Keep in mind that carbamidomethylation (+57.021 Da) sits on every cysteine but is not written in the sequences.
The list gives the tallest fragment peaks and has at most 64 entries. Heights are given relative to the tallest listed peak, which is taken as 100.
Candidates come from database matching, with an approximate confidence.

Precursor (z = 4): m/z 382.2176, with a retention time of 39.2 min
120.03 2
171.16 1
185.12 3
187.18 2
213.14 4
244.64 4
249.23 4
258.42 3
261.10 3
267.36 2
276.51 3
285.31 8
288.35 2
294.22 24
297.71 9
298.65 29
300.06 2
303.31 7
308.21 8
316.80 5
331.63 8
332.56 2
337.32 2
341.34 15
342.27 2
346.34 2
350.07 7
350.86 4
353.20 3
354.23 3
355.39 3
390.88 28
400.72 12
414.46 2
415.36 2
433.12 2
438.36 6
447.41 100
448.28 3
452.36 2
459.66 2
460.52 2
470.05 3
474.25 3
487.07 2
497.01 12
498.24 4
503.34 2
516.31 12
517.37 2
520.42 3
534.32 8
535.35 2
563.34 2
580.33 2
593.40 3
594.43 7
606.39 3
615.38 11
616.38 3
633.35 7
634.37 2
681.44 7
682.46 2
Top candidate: ERFTVLVSPHVNK
Confidence in the match: 0.99
Modifications: none | Formula: C69H112N20O19 | Share of listed intensity explained: 57% | Cleavages seen: 5 of 12 | Residues the ladder does not order: E1-T4, P9-K13
Peaks accounted for: y5 (594.43); y5(2+) (297.71); y6 +S (681.44); y6(2+) (341.34); y7(2+) +V (390.88); y8(2+) +L (447.41); y8(3+) (298.65); y9(2+) +V (497.01); y9(3+) (331.63); b4 (534.32); b4-H2O (516.31); b5-H2O (615.38); b4 M+1 (535.35); y6 M+1 (682.46)

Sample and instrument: The peptides come from proteins digested with trypsin. Fragment tolerance: 0.5 m/z.